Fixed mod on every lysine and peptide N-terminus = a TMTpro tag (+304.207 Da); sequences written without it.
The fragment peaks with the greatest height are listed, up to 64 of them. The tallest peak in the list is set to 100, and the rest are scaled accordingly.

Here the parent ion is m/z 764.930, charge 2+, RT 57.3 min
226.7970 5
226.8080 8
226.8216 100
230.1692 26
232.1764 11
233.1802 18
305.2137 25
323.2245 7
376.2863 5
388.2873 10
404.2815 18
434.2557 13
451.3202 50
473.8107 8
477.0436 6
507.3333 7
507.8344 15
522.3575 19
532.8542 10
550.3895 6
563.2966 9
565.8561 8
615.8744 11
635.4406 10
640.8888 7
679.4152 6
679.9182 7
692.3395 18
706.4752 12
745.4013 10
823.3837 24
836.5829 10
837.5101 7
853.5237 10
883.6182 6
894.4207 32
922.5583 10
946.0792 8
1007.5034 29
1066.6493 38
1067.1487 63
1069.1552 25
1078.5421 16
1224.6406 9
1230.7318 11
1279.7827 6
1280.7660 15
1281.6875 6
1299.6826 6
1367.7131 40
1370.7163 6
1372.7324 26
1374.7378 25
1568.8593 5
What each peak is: 451.32 = y1+ +K, 522.36 = y2+ +A, 635.44 = y3+ +L, 706.48 = y4+ +A, 837.51 = y5+ +M, 434.26 = b1+ +E, 563.30 = b2+ +E, 692.34 = b3+ +E, 823.38 = b4+ +M, 894.42 = b5+ +A, 1007.50 = b6+ +L, 1078.54 = b7+ +A, 305.21 = whole tag
Putative peptide: EEEMALAK
P(correct): 99%
Calculated monoisotopic mass: 1527.8464 Da | Backbone bonds with an ion: 7 of 7 | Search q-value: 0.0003 | Organism: Bdellovibrio bacteriovorus | Neutral mass: 1527.845 Da | Order taken from the database: none

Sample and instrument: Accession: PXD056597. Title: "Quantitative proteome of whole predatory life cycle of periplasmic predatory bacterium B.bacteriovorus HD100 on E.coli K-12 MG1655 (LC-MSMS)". The specimen is from Bdellovibrio bacteriovorus HD100. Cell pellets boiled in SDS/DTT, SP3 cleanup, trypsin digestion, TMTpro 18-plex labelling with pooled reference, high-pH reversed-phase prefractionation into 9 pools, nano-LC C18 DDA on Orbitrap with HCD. Sample conditions: strain: HD100 and K-12 MG1655; material: cell pellet; genotype: wild type; medium: Ca/HEPES buffer. For digestion, trypsin was used. Instrument for these spectra: Orbitrap Fusion Lumos.